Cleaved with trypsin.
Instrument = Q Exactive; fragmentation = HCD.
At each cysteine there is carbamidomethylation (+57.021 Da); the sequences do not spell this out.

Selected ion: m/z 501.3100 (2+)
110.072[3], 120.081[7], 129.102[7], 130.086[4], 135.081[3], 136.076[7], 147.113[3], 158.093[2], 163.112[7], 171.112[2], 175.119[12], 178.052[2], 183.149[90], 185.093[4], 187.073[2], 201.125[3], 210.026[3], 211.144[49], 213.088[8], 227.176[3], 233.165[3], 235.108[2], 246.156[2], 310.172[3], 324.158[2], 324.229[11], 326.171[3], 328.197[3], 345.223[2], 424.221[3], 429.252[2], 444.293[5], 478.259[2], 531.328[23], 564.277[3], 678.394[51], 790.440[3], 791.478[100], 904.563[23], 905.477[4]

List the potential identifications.
PILFSVVAR - 0.99

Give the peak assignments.
- imm(F), 120.081
- y1-NH3+, 158.093
- int(VA), 171.112
- y1+, 175.119
- a2+, 183.149
- b2+, 211.144
- int(IL), 227.176
- int(FS), 235.108
- y2+, 246.156
- b3+, 324.229
- y3-NH3+, 328.197
- y3+, 345.223
- y4+, 444.293
- y5+, 531.328
- y6+, 678.394
- y7+, 791.478
- y8+, 904.563

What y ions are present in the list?
y1, y2, y3, y4, y5, y6, y7 and y8.

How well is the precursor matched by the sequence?
Calculated m/z 501.3108 implies an error of -1.5 ppm.

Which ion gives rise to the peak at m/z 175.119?
The ion at m/z 175.119 is y1+, corresponding to the last residue (R), charge 1+.